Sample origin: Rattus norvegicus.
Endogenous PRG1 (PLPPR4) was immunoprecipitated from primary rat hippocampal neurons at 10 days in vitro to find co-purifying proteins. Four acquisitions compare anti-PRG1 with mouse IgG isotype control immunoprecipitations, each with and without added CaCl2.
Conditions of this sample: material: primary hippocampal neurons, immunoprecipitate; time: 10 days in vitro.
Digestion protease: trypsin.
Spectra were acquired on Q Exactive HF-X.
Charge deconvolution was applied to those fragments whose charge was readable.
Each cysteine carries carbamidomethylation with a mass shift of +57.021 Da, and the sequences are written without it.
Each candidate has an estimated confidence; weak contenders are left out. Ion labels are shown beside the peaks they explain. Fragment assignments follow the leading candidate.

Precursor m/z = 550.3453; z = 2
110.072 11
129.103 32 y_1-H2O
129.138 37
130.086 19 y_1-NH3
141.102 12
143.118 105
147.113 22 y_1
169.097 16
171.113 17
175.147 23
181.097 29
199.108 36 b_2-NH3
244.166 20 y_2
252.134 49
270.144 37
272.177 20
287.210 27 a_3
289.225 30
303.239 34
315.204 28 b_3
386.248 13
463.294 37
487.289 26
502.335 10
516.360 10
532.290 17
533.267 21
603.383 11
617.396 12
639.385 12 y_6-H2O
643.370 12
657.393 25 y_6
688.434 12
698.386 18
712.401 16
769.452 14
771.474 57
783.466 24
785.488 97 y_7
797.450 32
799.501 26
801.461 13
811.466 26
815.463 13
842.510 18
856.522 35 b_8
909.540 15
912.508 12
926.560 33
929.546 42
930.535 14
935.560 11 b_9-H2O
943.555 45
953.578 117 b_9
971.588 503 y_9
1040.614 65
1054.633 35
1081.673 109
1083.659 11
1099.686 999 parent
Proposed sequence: KSVKLSVNPK
P(correct): 95%
Chemical formula: C49H90N14O14; Monoisotopic mass: 1098.6761 Da; Intensity explained: 62%; Cleavages seen: 5 of 9